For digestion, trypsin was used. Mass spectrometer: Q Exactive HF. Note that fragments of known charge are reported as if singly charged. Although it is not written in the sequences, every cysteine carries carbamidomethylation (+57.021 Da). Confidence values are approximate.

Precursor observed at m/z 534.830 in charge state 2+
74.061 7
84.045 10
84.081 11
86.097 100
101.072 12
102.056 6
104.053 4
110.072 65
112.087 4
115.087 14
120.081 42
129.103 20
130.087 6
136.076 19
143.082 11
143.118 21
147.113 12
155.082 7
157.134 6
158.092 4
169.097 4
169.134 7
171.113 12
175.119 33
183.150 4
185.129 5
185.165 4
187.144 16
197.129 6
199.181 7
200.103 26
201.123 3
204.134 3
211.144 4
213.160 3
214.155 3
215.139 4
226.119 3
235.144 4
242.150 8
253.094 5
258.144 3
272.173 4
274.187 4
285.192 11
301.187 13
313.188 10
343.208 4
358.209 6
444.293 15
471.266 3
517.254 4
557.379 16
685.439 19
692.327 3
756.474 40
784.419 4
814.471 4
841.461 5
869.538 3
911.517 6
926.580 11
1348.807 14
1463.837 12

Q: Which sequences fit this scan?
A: AAGLAQIAVVR - very strong, 99%

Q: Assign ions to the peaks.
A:
ion	m/z
imm(L/I)	86.10
y7	756.47
y1	175.12
b3	200.10
y6	685.44
y5	557.38
y4	444.29
a2	115.09
imm(Q)	101.07
y9	926.58
b2	143.08
a4	285.19
b4	313.19
imm(Q-NH3)	84.05
internal AGL	242.15
y2	274.19
y1-NH3	158.09
imm(R-NH3)	112.09